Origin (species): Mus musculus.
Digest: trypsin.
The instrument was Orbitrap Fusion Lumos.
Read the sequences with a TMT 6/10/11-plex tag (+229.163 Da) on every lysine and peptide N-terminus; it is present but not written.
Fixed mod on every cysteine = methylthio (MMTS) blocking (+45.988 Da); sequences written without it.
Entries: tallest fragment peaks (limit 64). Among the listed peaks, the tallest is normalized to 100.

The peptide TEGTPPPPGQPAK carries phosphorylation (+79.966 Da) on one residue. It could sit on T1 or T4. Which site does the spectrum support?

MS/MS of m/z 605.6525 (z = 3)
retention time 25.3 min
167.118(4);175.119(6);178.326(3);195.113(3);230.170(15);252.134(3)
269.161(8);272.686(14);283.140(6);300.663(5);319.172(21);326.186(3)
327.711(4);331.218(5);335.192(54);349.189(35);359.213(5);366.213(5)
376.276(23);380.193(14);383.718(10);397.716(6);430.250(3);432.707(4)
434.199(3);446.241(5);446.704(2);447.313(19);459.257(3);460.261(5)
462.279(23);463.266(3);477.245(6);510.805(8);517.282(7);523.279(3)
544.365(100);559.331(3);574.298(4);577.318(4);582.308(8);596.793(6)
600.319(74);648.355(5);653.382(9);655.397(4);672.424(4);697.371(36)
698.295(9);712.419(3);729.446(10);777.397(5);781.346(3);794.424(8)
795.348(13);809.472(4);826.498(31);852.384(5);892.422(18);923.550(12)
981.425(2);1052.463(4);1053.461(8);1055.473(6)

T4 fits b1 at 331.218, b2 at 460.261 and b3 at 517.282; the alternative, T1, fails to. The site of modification is T4; the peptide is TEGT[+79.9663]PPPPGQPAK.

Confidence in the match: 99%
Fragment assignments:
- 167.118: internal PP-CO
- 195.113: internal PP
- 230.170: intact tag
- 252.134: internal PPG
- 272.686: y3++
- 283.140: internal PGQ
- 331.218: b1
- 349.189: internal PPPG
- 376.276: y1
- 380.193: internal PPGQ
- 446.241: internal PPPPG
- 447.313: y2
- 460.261: b2
- 462.279: y7++
- 477.245: internal PPPGQ
- 510.805: y8++
- 517.282: b3
- 544.365: y3
- 559.331: y9++
- 574.298: internal PPPPGQ
- 600.319: b4-H3PO4
- 655.397: y4-NH3
- 672.424: y4
- 697.371: b5-H3PO4
- 698.295: b4
- 712.419: y5-NH3
- 729.446: y5
- 794.424: b6-H3PO4
- 795.348: b5
- 809.472: y6-NH3
- 826.498: y6
- 923.550: y7
Probably mixed in: EAFAEDSGR (2+), giving y1 175.119, y3 319.172, b2 430.250, y4 434.199, b3 577.318, b4 648.355, b5 777.397, y7 781.346, y8 852.384, b6 892.422